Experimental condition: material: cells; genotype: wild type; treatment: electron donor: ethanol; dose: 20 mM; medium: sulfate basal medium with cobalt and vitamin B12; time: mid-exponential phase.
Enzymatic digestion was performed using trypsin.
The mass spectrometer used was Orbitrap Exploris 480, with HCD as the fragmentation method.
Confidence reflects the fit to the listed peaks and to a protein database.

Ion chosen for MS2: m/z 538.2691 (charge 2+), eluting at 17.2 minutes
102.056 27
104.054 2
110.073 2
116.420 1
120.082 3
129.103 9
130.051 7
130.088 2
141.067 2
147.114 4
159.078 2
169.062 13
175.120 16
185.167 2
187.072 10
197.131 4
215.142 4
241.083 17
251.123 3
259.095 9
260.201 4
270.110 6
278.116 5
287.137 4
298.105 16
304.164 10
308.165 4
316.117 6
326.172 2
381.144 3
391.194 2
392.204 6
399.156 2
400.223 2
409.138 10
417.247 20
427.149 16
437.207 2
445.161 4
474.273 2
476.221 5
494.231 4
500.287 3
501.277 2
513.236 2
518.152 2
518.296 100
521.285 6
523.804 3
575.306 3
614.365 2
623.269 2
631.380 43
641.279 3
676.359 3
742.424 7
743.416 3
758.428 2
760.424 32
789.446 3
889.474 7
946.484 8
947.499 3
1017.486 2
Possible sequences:
1. EGEEITLER: very strong, 99%
Modifications: none; Calculated monoisotopic mass: 1074.5193 Da; Error: +4.0 ppm; Share of listed intensity explained: 74%; Cleavages seen: 8 of 8; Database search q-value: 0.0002
Peak identities: 518.296 [y4], 631.380 [y5], 760.424 [y6], 102.056 [a1], 417.247 [y3], 241.083 [internal EE-H2O], 298.105 [b3-H2O], 427.149 [b4-H2O], 175.120 [y1], 169.062 [b2-H2O], 304.164 [y2], 187.072 [b2], 259.095 [internal EE], 946.484 [y8], 889.474 [y7], 316.117 [b3], 197.131 [internal IT-H2O], 215.142 [internal IT], 287.137 [y2-NH3], 445.161 [b4], 500.287 [y4-H2O], 641.279 [b6-H2O], 501.277 [y4-NH3], 159.078 [a2], 400.223 [y3-NH3]